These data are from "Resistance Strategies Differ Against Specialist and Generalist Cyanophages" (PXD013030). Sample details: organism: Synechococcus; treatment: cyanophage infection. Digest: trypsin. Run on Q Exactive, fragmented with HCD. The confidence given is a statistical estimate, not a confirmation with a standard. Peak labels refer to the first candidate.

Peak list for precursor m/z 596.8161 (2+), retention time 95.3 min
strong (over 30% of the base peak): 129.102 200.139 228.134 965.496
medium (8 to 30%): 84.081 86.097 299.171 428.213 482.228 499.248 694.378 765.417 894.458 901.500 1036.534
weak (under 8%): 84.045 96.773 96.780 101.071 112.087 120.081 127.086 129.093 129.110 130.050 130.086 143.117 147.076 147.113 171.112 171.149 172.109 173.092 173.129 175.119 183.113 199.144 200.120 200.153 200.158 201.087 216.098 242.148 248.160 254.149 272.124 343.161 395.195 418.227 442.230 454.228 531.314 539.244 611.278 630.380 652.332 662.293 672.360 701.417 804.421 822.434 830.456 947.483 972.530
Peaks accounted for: 147.113 -> y_1+, 248.160 -> y_2+, 395.195 -> y_3+, 482.228 -> y_4+, 694.378 -> y_6+, 765.417 -> y_7+, 894.458 -> y_8+, 965.496 -> y_9+, 1036.534 -> y_10+, 228.134 -> b_2+, 299.171 -> b_3+, 428.213 -> b_4+, 499.248 -> b_5+, 130.086 -> y_1-NH3+, 418.227 -> y_4-CH4SO+, 531.314 -> y_5-CH4SO+, 630.380 -> y_6-CH4SO+, 701.417 -> y_7-CH4SO+, 830.456 -> y_8-CH4SO+, 901.500 -> y_9-CH4SO+, 947.483 -> y_9-H2O+, 972.530 -> y_10-CH4SO+, 129.102 -> a_1+, 200.139 -> a_2+, 143.117 -> internal-AV-CO, 171.112 -> internal-AV, 173.092 -> internal-AE-CO, 201.087 -> internal-AE, 272.124 -> internal-AAE, 343.161 -> internal-AAEA, 84.045 -> Imm-E-H2O, 84.081 -> Imm-K-NH3, 86.097 -> Imm-L/I
Possible sequences:
- [Carbamidomethyl]-VAAEAVLSM[Oxidation]TK	0.85
Theoretical neutral mass: 1191.6169 Da | Mass error: +0.6 ppm | Bond coverage: 9 of 10 | Stretches of unproven order: V6-L7